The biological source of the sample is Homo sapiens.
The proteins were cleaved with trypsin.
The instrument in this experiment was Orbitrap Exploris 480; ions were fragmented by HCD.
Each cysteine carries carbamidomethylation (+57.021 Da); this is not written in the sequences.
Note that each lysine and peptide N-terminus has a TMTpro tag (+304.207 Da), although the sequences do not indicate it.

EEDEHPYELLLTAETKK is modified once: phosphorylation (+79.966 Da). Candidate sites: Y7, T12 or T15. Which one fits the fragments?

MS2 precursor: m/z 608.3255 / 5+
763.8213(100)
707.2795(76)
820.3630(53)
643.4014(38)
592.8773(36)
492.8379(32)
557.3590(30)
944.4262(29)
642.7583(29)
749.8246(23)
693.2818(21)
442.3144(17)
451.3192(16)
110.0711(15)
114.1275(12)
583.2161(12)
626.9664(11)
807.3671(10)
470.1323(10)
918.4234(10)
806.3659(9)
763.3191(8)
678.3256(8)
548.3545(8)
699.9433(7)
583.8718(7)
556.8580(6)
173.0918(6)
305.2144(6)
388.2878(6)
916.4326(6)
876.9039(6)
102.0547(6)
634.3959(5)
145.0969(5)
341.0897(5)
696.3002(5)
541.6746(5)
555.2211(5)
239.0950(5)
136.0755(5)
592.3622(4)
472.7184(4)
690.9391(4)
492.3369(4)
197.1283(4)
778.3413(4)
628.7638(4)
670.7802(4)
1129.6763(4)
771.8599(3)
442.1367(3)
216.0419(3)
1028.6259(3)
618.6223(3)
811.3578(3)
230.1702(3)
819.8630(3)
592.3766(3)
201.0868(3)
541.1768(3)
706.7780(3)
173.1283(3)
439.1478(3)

Supporting ion data: b8++ at 707.2795, b9++ at 763.8213 and b10++ at 820.3630. Fit: Y7, not T12. For b8++ at 707.2795, b9++ at 763.8213 and b10++ at 820.3630, Y7 gives a match and placement on T15 gives none. Assigned site Y7: EEDEHPY(+79.97)ELLLTAETKK.

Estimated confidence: 99%
Fragment annotation: {"b9++": 763.8213, "b8++": 707.2795, "b10++": 820.3630, "y6++": 643.4014, "y5++": 592.8773, "y3++": 492.8379, "y4++": 557.3590, "b5": 944.4262, "b7++": 642.7583, "y2++": 442.3144, "y1": 451.3192, "immonium H": 110.0711, "internal-PY(+79.97)EL": 583.2161, "b4": 807.3671, "internal-PY(+79.97)E": 470.1323, "b12-H2O++": 918.4234, "b3": 678.3256, "y4-H2O++": 548.3545, "y7++": 699.9433, "y5-H2O++": 583.8718, "internal-TA": 173.0918, "whole tag": 305.2144, "a5": 916.4326, "b11++": 876.9039, "immonium E": 102.0547, "y6-H2O++": 634.3959, "internal-TA-CO": 145.0969, "internal-PY(+79.97)": 341.0897, "internal-PY(+79.97)ELL": 696.3002, "immonium Y": 136.0755, "b5++": 472.7184, "y7-H2O++": 690.9391, "immonium Y(ph)": 216.0419, "b10-H2O++": 811.3578, "internal-AE": 201.0868}